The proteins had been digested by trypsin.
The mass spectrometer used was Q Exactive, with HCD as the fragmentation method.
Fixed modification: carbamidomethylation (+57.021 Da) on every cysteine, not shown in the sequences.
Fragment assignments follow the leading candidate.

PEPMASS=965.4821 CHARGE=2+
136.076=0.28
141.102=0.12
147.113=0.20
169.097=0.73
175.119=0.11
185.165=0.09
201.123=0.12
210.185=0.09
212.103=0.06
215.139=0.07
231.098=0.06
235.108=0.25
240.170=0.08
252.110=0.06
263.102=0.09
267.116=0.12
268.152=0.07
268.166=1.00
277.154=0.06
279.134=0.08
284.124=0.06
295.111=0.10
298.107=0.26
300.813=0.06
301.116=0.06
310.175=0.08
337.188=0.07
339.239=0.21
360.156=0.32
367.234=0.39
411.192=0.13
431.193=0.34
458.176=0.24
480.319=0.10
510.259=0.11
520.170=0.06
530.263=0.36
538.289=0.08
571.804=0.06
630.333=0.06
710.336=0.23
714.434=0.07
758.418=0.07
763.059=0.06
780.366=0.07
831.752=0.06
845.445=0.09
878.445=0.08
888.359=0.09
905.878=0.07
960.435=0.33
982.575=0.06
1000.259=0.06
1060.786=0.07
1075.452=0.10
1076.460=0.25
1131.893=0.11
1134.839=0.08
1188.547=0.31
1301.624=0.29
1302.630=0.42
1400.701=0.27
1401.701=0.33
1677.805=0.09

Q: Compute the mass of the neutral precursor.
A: In daltons, 1928.950, from (m/z − 1.00728) × 2.

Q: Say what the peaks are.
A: int(PAV) 268.17 | y11 M+1 1302.63 | int(PAVV) 367.23 | b5 530.26 | b4 431.19 | y8 960.44 | y12 M+1 1401.70 | b3 360.16 | y10 1188.55 | y11 1301.62 | Imm-Y 136.08 | y12 1400.70 | a2 235.11 | y6 710.34 | y1 147.11 | y9 1075.45 | int(PAVVI) 480.32 | b2 263.10 | y2 310.18 | y4 538.29

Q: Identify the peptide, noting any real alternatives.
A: DFPAVVIIDSYGN(+0.98)DLYK - 0.98

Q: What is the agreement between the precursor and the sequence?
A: The m/z should be 965.4777 in theory, so the error is +4.6 ppm.

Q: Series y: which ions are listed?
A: y1, y2, y4, y6, y8, y9, y10, y11 and y12.